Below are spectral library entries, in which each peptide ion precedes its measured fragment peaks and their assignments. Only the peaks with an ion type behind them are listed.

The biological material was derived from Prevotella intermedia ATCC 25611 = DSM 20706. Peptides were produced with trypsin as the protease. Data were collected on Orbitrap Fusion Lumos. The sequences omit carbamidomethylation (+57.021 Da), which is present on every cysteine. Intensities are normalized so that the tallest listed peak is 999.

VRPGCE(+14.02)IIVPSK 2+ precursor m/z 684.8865
129.10 445 y1-H2O
130.09 109 y1-NH3
133.04 109 imm(C(cam))
147.11 270 y1
157.10 37 int(PS-CO)
185.09 91 int(PS)
216.13 54 y2-H2O
234.14 212 y2
239.15 105 b2-NH3
256.18 58 b2
313.19 122 y3-H2O
331.20 999 y3
357.17 55 b6++
413.72 163 b7++
430.27 111 y4
470.26 119 b8++
519.79 36 b9++
557.30 21 y10++
570.28 25 b5
571.25 34 int(PGCE(+14.02)I)
675.88 43 prec-H2O++
713.34 114 b6
798.43 63 a7
826.42 307 b7
911.51 164 a8
921.50 25 b8-H2O
939.51 659 b8
1010.57 776 a9
1038.57 839 b9
1113.59 42 y10
1194.66 34 a11
1222.65 38 b11
Probability: 0.90

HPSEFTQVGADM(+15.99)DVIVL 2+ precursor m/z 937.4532
110.07 168 imm(H)
120.08 118 imm(F)
213.16 346 y2-H2O
228.13 66 int(VGA)
231.17 146 y2
235.12 378 b2
244.09 112 int(GAD)
314.13 62 int(PSE)
334.11 68 int(ADM(+15.99))
343.16 61 int(VGAD)
362.14 93 int(M(+15.99)DV)
378.10 529 int(DM(+15.99)D)
391.13 85 int(GADM(+15.99))
449.13 157 int(ADM(+15.99)D)
461.20 73 int(PSEF)
463.72 62 b8++
492.23 125 b9++
585.26 58 b11++
598.26 142 b5
681.30 99 b6-H2O
690.31 81 int(PSEFTQ)
699.31 90 b6
707.29 103 b13-H2O++
765.83 69 b14++
809.36 207 b7-H2O
827.37 554 b7
898.44 200 a8
908.43 311 b8-H2O
926.44 999 b8
965.44 120 b9-H2O
983.46 280 b9
1026.50 92 a10
1036.49 75 b10-H2O
1054.50 467 b10
1151.51 75 b11-H2O
1152.52 76 b11-H2O M+1
1169.52 264 b11
1413.58 152 b13-H2O
1431.59 222 b13
1512.64 82 b14-H2O
1530.65 197 b14
Probability: 0.99

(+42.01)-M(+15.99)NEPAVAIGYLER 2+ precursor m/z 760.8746
102.05 22 imm(E)
136.08 65 imm(Y)
141.10 22 int(PA-CO)
143.12 15 int(AV-CO)
158.09 14 y1-NH3
169.10 56 int(PA)
171.11 21 int(AV)
175.12 129 y1
215.14 60 int(LE-CO)
240.10 73 b2-CH4SO
243.13 34 int(LE)
244.09 20 int(NE)
268.17 46 int(PAV)
286.09 231 b2-H2O
287.07 43 b2-NH3
304.10 65 b2
304.16 18 y2
339.20 59 int(PAVA)
369.14 83 b3-CH4SO
400.22 19 y3-NH3
405.14 61 a3
415.13 96 b3-H2O
416.11 31 b3-NH3
417.25 24 y3
433.14 194 b3
452.29 22 int(PAVAI)
513.17 18 b4-NH3
544.81 20 y10++
580.31 25 y4
584.20 27 b5-NH3
601.23 36 b5
637.33 192 y5
750.42 122 y6
804.43 16 y7-NH3
821.45 329 y7
920.52 154 y8
991.56 79 y9
1071.58 17 y10-NH3
1088.61 999 y10
1199.64 20 y11-H2O
1217.65 82 y11
1331.69 30 y12
Probability: 0.85

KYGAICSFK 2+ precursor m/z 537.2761
84.08 607 imm(K-NH3)
86.10 107 imm(L/I)
101.11 74 a1
120.08 133 imm(F)
129.10 999 y1-H2O
130.09 111 y1-NH3
133.04 29 imm(C(cam))
136.08 150 imm(Y)
147.11 222 y1
242.15 28 int(GAI)
264.17 19 a2
274.16 38 b2-H2O
275.14 29 b2-NH3
292.13 49 int(YGA)
292.17 38 b2
294.18 59 y2
361.15 21 int(ICS)
381.22 78 y3
395.14 22 int(CSF)
405.22 14 int(YGAI)
420.23 15 b4
528.77 50 prec-NH3++
533.31 20 b5
541.25 163 y4
654.33 53 y5
725.37 40 y6
780.37 25 b7
782.39 366 y7
927.45 18 b8
945.46 325 y8
Probability: 0.99